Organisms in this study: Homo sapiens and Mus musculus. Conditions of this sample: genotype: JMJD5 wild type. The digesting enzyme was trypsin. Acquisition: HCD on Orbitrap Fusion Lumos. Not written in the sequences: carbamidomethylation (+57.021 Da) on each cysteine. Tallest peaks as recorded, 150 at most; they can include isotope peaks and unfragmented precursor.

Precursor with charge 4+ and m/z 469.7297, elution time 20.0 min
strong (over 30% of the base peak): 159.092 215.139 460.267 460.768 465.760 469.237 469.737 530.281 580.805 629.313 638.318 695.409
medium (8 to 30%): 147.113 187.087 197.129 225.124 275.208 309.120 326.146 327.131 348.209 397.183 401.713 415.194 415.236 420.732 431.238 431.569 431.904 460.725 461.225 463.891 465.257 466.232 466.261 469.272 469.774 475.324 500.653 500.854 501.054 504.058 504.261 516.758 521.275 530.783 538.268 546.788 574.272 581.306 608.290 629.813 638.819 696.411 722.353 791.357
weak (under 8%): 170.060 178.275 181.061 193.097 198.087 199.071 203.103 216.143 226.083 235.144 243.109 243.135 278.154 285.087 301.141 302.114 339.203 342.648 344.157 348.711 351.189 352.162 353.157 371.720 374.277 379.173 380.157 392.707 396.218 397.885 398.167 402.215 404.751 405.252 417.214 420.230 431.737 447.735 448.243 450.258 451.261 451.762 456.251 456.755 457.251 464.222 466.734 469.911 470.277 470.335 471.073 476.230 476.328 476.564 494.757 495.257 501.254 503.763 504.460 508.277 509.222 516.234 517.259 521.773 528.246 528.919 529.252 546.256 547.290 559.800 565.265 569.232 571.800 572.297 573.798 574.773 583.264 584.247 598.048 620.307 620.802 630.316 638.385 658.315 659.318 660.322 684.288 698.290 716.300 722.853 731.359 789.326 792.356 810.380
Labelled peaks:
y1 +K 147.113
y6(2+) 371.720
y7(2+) +S 415.236
y8(2+) +T 465.760
y9(2+) +E 530.281
y10(2+) +T 580.805
y11(2+) +D 638.318
y12(2+) +W 731.359
b2 +QN 243.109
b3 +T 344.157
b4 +A 415.194
b6 +WD 716.300
y8-18(2+) 456.755
y9-18(2+) 521.275
y10-18(2+) 571.800
y11-18(2+) 629.313
y12-18(2+) 722.353
b2-17 226.083
b3-18 326.146
b3-17 327.131
b4-18 397.183
b4-17 398.167
b5-18 583.264
b5-17 584.247
b6-18 698.290
imm(W) 159.092
y8(2+) iso1 466.261
y9-18(2+) iso1 521.773
y9(2+) iso1 530.783
y10-18(2+) iso1 572.297
y10(2+) iso1 581.306
y11-18(2+) iso1 629.813
y11-18(2+) iso2 630.316
y11(2+) iso1 638.819
y12-18(2+) iso1 722.853
Match: QNTAWDTETSPRGERK (99%)
Monoisotopic mass: 1874.8871 Da
Explained intensity: 32%
Backbone bonds with an ion: 10 of 15
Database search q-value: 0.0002
Measured neutral mass: 1874.890 Da